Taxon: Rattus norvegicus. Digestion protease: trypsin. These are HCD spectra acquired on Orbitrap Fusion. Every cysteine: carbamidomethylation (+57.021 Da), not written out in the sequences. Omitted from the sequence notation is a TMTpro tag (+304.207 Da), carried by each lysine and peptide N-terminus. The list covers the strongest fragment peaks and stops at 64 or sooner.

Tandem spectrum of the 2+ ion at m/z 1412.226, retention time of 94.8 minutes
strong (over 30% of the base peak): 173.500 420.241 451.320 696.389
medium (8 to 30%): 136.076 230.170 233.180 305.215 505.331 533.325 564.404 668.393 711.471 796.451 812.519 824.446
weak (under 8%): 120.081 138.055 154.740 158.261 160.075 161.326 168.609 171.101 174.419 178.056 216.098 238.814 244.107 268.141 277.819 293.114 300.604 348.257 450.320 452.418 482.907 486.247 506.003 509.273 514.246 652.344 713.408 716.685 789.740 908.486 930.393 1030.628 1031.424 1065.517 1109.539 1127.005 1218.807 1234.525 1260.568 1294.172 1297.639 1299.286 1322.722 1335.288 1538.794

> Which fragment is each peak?
- 451.320: y1 +K
- 564.404: y2 +L
- 711.471: y3 +F
- 812.519: y4 +T
- 1030.628: y6 +AF
- 1322.722: y8 +YE
- 420.241: b1 +D
- 533.325: b2 +L
- 696.389: b3 +Y
- 824.446: b4 +Q
- 1260.568: b8
- 1109.539: b7-64
- 505.331: a2
- 668.393: a3
- 796.451: a4
- 216.098: int SQ
- 293.114: int YE
- 509.273: int FTFL
- 120.081: imm(F)
- 136.076: imm(Y)
- 305.215: tag ion

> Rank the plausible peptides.
1. DLYQM[Oxidation]SDSQLYEAFTFLK: 99%

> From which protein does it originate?
Dihydropyrimidinase-related protein 1 (Crmp1, Q62950), residues 172 to 189.

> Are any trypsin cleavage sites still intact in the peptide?
There are none.